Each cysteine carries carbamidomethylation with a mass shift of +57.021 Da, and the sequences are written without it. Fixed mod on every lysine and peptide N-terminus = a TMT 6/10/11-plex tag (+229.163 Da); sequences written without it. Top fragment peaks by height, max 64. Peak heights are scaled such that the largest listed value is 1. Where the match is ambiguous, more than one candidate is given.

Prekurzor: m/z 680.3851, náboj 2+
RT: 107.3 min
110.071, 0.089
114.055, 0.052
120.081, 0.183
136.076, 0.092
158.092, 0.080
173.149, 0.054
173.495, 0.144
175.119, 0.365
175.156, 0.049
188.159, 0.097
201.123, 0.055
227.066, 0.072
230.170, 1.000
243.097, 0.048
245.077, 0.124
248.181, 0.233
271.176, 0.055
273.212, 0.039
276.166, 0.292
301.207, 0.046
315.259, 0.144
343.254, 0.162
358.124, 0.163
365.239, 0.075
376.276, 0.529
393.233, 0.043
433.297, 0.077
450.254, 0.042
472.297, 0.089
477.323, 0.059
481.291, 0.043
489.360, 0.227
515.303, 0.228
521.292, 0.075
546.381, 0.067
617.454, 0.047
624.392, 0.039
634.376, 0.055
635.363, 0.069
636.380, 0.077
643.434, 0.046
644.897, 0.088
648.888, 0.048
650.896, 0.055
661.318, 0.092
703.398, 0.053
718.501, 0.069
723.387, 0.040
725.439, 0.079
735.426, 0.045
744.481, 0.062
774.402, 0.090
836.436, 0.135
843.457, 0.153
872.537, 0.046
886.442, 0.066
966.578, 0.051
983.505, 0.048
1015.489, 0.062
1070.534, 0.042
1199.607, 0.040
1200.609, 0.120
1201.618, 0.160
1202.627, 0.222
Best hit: AACELLGQLR
Match confidence: 90%
Could also be: -
Mods: only the fixed ones | Formula: C55[13C]4H103N16[15N]O17S | Theoretical neutral mass: 1358.7543 Da | Error: +1.0 ppm | Explained intensity: 24% | Observed mass: 1358.756 Da | Order not fixed by the main ion series: A2-E4, L6-L9
Ions assigned: y1 175.119 | b1 301.207 | b4 661.318 | b5 774.402 | y1-NH3 158.092 | y2-NH3 271.176 | a1 273.212 | tag ion 230.170
Another precursor seems to contribute: LEYSNFSIR/2 at m/z 679.37, with b2 472.297 | b3 635.363 | b5 836.436 | y7 886.442 | b6 983.505 | y8 1015.489 | b7 1070.534

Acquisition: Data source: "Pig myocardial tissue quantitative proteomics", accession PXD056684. Sample source (organism): Sus scrofa domesticus. The sample: strain: Large White; material: myocardial tissue. For digestion, trypsin was used. Fragmentation by HCD; spectra measured on Orbitrap Fusion.